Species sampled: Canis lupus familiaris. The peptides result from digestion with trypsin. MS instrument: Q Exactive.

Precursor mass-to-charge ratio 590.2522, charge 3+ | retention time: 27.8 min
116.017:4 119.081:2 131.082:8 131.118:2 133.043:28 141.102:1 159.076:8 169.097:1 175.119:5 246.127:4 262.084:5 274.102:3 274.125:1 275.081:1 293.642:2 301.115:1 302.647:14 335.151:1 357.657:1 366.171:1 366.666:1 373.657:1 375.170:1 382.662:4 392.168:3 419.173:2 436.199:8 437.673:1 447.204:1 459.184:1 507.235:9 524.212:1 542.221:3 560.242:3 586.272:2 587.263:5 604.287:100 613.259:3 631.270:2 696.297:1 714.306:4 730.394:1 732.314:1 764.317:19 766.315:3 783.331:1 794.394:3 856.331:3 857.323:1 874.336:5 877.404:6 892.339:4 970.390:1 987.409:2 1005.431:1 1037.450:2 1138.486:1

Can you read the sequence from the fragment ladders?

For precursor m/z 590.2522 and charge 3+: neutral mass 1767.735 Da.

Series: y; read from: C-terminus; start: water plus a proton (19.018):
y1 175.119: +156.101 = R
y2 335.151: +160.032 = C(+57.02)
y3 436.199: +101.048 = T
y4 507.235: +71.036 = A
y5 604.287: +97.052 = P
y6 764.317: +160.030 = C(+57.02)
y7 877.404: +113.087 = L/I
y9 1138.486: +261.082 = a gap consistent with C(+57.02) + T, or M(+15.99) + N
Subtracting the last y ion from MH+: 630.26 = unidentified residues

From the N-terminus, the b series, with one proton (1.007) as its origin:
b2 159.076: +158.069 = a gap consistent with A + S, or G + T
b3 274.102: +115.026 = D
b5 459.184: +185.082 = a gap consistent with A + N, or G + Q
b7 631.270: +172.086 = a gap consistent with A + T
b8 732.314: +101.044 = T
b9 892.339: +160.025 = C(+57.02)
b10 1005.431: +113.092 = L/I

From these steps alone: <158.069>D<185.082><172.086>TC[Carbamidomethyl]LC[Carbamidomethyl]PATC[Carbamidomethyl]R. L = Leu or Ile.

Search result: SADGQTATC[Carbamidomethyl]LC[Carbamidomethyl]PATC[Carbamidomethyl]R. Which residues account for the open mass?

158.069: SA, 158.069 by calculation
185.082: GQ, 185.080 by calculation
172.086: TA, 172.085 by calculation
Calculated mass 1767.734 Da; observed 1767.735 Da.

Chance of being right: 99%
Peak identities: 131.082 -> a2; 133.043 -> imm(C(cam)); 141.102 -> internal PA-CO; 159.076 -> b2; 169.097 -> internal PA; 175.119 -> y1; 262.084 -> internal TC[Carbamidomethyl]; 274.102 -> b3; 293.642 -> y5-H2O(2+); 301.115 -> internal DGQ; 302.647 -> y5(2+); 335.151 -> y2; 373.657 -> y6-H2O(2+); 375.170 -> internal TC[Carbamidomethyl]L; 382.662 -> y6(2+); 419.173 -> y3-NH3; 436.199 -> y3; 459.184 -> b5; 507.235 -> y4; 542.221 -> b6-H2O; 586.272 -> y5-H2O; 587.263 -> y5-NH3; 604.287 -> y5; 613.259 -> b7-H2O; 631.270 -> b7; 714.306 -> b8-H2O; 732.314 -> b8; 764.317 -> y6; 874.336 -> b9-H2O; 877.404 -> y7; 892.339 -> b9; 987.409 -> b10-H2O; 1005.431 -> b10; 1138.486 -> y9